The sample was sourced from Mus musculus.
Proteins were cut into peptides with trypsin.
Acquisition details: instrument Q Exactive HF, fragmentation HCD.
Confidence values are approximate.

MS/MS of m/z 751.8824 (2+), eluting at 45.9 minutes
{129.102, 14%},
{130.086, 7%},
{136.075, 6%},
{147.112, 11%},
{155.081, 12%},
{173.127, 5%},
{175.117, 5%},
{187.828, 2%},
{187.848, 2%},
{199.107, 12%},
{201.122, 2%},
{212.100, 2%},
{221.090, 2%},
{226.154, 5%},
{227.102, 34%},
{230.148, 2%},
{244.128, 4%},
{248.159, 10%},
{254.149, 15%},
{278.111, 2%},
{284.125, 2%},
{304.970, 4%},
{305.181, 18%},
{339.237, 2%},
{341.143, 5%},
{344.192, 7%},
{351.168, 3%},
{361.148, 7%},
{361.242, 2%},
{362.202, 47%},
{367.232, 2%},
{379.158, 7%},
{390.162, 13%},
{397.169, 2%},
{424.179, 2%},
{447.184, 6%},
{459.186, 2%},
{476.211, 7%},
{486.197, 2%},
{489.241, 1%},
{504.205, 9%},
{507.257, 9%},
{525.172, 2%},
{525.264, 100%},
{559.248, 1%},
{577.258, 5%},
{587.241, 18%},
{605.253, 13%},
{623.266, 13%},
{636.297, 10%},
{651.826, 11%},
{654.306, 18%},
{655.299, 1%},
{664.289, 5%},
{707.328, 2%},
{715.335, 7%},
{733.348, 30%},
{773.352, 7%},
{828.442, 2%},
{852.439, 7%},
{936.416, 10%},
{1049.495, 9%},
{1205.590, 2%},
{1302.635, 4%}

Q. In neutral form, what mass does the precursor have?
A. 1501.750 Da, obtained as 2 × (m/z − 1.00728).

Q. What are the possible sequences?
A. LSPGVIYHC(+57.02)DLTK [almost certain, 99%]

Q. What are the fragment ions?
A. 147.112 = y1 | 248.159 = y2 | 361.242 = y3 | 636.297 = y5 | 773.352 = y6 | 936.416 = y7 | 1049.495 = y8 | 1205.590 = y10 | 1302.635 = y11 | 651.826 = y11²⁺ | 201.122 = b2 | 129.102 = y1-H2O | 130.086 = y1-NH3 | 230.148 = y2-H2O | 173.127 = a2 | 254.149 = int. PGV | 367.232 = int. PGVI | 136.075 = immonium Y

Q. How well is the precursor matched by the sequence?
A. Since the calculated m/z is 751.8872, the error works out to -6.4 ppm.

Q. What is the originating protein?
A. Prolyl endopeptidase (Prep, Q9QUR6), residues 402 to 414.

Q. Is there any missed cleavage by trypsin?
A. Missed cleavages: none.

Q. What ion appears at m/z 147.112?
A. m/z 147.112 = y1; the last residue (K), charge 1+.